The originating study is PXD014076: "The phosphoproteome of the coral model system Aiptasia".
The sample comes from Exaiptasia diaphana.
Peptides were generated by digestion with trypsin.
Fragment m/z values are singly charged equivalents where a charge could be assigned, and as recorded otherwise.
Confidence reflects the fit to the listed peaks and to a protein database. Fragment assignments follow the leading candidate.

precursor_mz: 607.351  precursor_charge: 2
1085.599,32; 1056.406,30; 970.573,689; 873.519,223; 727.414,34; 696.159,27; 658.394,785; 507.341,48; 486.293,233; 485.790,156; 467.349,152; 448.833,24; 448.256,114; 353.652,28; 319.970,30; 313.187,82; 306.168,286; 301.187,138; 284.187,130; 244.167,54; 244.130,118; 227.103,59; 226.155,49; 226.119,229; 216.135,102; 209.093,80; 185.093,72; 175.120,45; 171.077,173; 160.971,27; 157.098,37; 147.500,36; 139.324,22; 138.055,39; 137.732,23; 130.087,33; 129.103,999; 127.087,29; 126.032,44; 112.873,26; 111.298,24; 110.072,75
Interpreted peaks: y2 +PK = 244.167 | y3 +G = 301.187 | y4 +F = 448.256 | y6 +PL = 658.394 | y8 +SK = 873.519 | y10 +DP = 1085.599 | b2 +KD = 244.130 | y1-H2O = 129.103 | y1-NH3 = 130.087 | y2-H2O = 226.155 | b2-H2O = 226.119 | b2-NH3 = 227.103 | a2 = 216.135 | a3 = 313.187 | internal-PS-CO = 157.098 | internal-PS = 185.093
Putative peptide: KDPSKPLFGPK, high
PTMs: none | Formula: C57H92N14O15 | Calculated monoisotopic mass: 1212.6867 Da | Cleavages seen: 7 of 10 | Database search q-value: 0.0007 | Measured neutral mass: 1212.687 Da | Stretches of unproven order: S4-K5, P6-L7, P10-K11